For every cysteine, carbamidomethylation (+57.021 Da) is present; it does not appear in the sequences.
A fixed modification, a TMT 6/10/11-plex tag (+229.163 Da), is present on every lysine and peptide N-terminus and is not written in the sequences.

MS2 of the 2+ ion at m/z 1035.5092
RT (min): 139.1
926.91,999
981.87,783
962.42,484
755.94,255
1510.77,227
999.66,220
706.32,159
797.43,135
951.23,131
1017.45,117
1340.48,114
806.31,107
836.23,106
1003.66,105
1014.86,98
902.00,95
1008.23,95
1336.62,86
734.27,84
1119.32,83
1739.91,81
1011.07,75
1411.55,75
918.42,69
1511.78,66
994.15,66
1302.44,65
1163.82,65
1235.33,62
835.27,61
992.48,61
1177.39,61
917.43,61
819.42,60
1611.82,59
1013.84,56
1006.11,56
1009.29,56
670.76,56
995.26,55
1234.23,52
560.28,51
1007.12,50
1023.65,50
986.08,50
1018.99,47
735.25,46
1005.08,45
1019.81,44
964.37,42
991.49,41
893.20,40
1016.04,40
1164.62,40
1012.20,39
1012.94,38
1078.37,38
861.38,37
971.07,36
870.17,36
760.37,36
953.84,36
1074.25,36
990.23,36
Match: ASYGVEDPEYAVTQLAQ
Conf.: 85%
Alternative assignments: something else 15%
PTMs: only the fixed ones; Formula: C89[13C]4H141N20[15N]O32; Monoisotopic mass: 2069.0156 Da; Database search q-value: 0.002
Peak annotations:
926.91,999 (?)
981.87,783 (?)
962.42,484 (?)
755.94,255 (?)
1510.77,227 (b12)
999.66,220 (?)
706.32,159 (?)
797.43,135 (?)
951.23,131 (b7)
1017.45,117 (?)
1340.48,114 (b10)
806.31,107 (?)
836.23,106 (b6)
1003.66,105 (?)
1014.86,98 (?)
902.00,95 (?)
1008.23,95 (?)
1336.62,86 (?)
734.27,84 (?)
1119.32,83 (y10)
1739.91,81 (b14)
1011.07,75 (?)
1411.55,75 (b11)
918.42,69 (?)
1511.78,66 (b12 iso1)
994.15,66 (?)
1302.44,65 (?)
1163.82,65 (?)
1235.33,62 (?)
835.27,61 (?)
992.48,61 (?)
1177.39,61 (b9)
917.43,61 (?)
819.42,60 (?)
1611.82,59 (b13)
1013.84,56 (?)
1006.11,56 (?)
1009.29,56 (?)
670.76,56 (?)
995.26,55 (?)
1234.23,52 (?)
560.28,51 (y5)
1007.12,50 (?)
1023.65,50 (?)
986.08,50 (?)
1018.99,47 (?)
735.25,46 (?)
1005.08,45 (?)
1019.81,44 (?)
964.37,42 (?)
991.49,41 (?)
893.20,40 (?)
1016.04,40 (?)
1164.62,40 (?)
1012.20,39 (?)
1012.94,38 (?)
1078.37,38 (?)
861.38,37 (?)
971.07,36 (?)
870.17,36 (?)
760.37,36 (?)
953.84,36 (?)
1074.25,36 (?)
990.23,36 (?)

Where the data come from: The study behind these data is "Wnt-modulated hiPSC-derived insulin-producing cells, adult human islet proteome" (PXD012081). Organism: Homo sapiens. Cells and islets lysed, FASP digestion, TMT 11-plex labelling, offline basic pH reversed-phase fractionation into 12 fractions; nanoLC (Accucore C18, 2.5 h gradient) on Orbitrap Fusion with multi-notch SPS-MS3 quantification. The protease here was trypsin. The mass spectrometer used was Orbitrap Fusion, with CID as the fragmentation method. Fragments were measured at unit resolution, so match them within 0.5 m/z.